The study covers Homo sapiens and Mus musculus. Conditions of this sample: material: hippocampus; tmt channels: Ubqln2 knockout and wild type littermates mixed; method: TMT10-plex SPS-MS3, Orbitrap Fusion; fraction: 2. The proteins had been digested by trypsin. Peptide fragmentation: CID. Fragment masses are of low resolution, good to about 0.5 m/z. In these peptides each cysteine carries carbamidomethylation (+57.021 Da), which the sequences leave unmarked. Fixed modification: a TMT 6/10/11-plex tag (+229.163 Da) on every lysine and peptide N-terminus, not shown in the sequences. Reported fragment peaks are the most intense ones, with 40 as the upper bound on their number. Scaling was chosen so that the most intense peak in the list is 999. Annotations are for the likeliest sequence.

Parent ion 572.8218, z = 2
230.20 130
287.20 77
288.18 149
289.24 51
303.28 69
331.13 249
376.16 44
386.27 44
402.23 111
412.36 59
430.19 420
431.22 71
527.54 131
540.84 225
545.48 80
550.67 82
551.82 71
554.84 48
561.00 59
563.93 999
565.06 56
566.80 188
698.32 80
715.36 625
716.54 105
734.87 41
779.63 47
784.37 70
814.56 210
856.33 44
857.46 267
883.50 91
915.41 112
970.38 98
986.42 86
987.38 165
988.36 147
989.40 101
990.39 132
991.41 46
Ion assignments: a1 = 303.28; b1 = 331.13; a2 = 402.23; b2-H2O = 412.36; b2 = 430.19; b2 13C = 431.22; b3 = 527.54; parent-H2O^2+ = 563.93; y6-NH3 = 698.32; y6 = 715.36; y6 13C = 716.54; b5 = 784.37; y7 = 814.56; b6 = 883.50; b7 = 970.38
Assignment: TVPPCVSR (high)
Modified residues: only the fixed ones | Chemical formula: C46[13C]4H86N13[15N]O14S | Theoretical neutral mass: 1143.6273 Da | Backbone bonds with an ion: 6 of 7 | Measured neutral mass: 1143.629 Da